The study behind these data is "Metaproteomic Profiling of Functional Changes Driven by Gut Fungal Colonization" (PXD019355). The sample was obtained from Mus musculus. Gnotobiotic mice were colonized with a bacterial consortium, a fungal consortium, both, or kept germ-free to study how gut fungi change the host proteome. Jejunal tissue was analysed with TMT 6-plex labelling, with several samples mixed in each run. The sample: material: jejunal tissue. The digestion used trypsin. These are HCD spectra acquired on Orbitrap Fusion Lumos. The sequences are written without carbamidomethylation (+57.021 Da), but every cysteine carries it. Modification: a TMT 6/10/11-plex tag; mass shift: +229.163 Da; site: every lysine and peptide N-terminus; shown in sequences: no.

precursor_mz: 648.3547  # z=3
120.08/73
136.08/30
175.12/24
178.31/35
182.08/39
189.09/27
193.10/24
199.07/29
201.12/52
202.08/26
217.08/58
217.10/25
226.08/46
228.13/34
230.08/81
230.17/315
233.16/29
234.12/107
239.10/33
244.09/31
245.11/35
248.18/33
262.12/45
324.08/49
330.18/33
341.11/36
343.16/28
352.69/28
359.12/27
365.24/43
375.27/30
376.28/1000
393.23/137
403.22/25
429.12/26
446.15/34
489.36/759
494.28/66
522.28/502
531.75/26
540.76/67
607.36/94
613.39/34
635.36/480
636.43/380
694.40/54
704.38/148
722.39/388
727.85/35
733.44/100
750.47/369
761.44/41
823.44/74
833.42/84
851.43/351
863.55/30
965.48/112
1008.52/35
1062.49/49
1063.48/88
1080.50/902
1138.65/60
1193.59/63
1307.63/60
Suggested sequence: YELSENDLNFIK (0.99)
Modifications: only the fixed ones; Precursor mass error: -1.6 ppm; Matched intensity: 91%; Backbone bonds with an ion: 11 of 11; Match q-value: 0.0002; Source protein: Elongation factor 2 (Eef2, P58252); Residues: 79-90; Species: Mus musculus; Termini: one end was not made by the enzyme; Stretches of unproven order: none
What each peak is:
376.28 y1
489.36 y2
636.43 y3
750.47 y4
863.55 y5
393.23 b1
522.28 b2
635.36 b3
722.39 b4
851.43 b5
965.48 b6
1080.50 b7
1193.59 b8
1307.63 b9
733.44 y4-NH3
704.38 b4-H2O
833.42 b5-H2O
1062.49 b7-H2O
1063.48 b7-NH3
365.24 a1
494.28 a2
607.36 a3
694.40 a4
823.44 a5
189.09 internal SE-CO
199.07 internal SE-H2O
201.12 internal LS
202.08 internal ND-CO
217.08 internal SE
226.08 internal EN-H2O
228.13 internal LN
230.08 internal ND
234.12 internal NF-CO
244.09 internal EN
262.12 internal NF
341.11 internal END-H2O
343.16 internal NDL
359.12 internal END
446.15 internal SEND
120.08 imm F
136.08 imm Y
230.17 whole tag